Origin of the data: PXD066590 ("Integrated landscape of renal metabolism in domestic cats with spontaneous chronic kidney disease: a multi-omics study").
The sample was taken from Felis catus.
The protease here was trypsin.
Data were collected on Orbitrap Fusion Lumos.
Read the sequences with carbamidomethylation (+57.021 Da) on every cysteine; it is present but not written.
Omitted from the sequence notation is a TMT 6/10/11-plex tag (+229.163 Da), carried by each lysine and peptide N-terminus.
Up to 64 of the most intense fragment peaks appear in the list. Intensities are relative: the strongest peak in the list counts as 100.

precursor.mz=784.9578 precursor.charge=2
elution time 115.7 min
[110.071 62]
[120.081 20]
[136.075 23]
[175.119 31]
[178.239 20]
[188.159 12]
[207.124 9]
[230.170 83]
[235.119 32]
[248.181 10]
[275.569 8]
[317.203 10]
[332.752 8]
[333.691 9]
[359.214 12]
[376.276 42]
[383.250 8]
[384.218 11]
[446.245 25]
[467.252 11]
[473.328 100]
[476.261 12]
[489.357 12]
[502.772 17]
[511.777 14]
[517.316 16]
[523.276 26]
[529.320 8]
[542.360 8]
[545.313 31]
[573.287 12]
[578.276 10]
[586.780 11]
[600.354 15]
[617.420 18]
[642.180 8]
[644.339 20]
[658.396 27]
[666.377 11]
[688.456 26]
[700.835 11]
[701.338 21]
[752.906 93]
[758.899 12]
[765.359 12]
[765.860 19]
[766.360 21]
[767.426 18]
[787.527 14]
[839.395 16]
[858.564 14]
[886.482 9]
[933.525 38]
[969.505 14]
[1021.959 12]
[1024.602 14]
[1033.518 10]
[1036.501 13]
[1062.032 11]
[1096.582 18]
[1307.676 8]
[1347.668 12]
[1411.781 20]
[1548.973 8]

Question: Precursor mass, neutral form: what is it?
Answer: Subtract 1.00728 from the m/z and multiply the result by 2: 1567.901 Da.

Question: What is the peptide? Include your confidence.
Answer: {"ESVLQFYPK": "almost certain, 99%"}

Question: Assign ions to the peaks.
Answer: immonium F 120.081; immonium Y 136.075; intact tag 230.170; b1 359.214; y1 376.276; b2 446.245; y2 473.328; a3 517.316; b3 545.313; b4 658.396; b6 933.525; y6 1024.602; b7 1096.582

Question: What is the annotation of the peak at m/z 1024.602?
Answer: m/z 1024.602 is labelled y6, which refers to the last 6 residues (LQFYPK), charge 1+.

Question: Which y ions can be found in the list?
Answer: y1, y2 and y6.

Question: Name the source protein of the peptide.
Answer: SUMO-activating enzyme subunit 2 (UBA2, A0ABI7XL37), residues 78 to 86.

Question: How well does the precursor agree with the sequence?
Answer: theoretical_mz=784.9581; error=-0.3 ppm.